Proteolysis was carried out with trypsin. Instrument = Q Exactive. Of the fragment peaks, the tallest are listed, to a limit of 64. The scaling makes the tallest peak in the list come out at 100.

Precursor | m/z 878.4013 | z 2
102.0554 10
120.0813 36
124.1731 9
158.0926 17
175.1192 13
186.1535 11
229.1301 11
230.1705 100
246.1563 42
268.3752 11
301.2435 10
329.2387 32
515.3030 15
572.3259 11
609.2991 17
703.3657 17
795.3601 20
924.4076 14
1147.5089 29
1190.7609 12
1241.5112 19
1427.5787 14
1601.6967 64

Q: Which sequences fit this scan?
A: (tmt)-VGEGMEEGEFSEAR - 99%

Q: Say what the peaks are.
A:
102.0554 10 Imm-E
120.0813 36 Imm-F
124.1731 9 ?
158.0926 17 y1-NH3+
175.1192 13 y1+
186.1535 11 ?
229.1301 11 y2-NH3+
230.1705 100 intact tag
246.1563 42 y2+
268.3752 11 ?
301.2435 10 a1+
329.2387 32 b1+
515.3030 15 b3+
572.3259 11 b4+
609.2991 17 y5+
703.3657 17 b5+
795.3601 20 y7+
924.4076 14 y8+
1147.5089 29 b9+
1190.7609 12 ?
1241.5112 19 y11+
1427.5787 14 y13+
1601.6967 64 ?

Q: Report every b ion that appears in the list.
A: b1, b3, b4, b5 and b9.

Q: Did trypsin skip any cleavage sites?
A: There are none.

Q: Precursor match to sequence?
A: With a calculated m/z of 878.4065, the error comes to -5.9 ppm.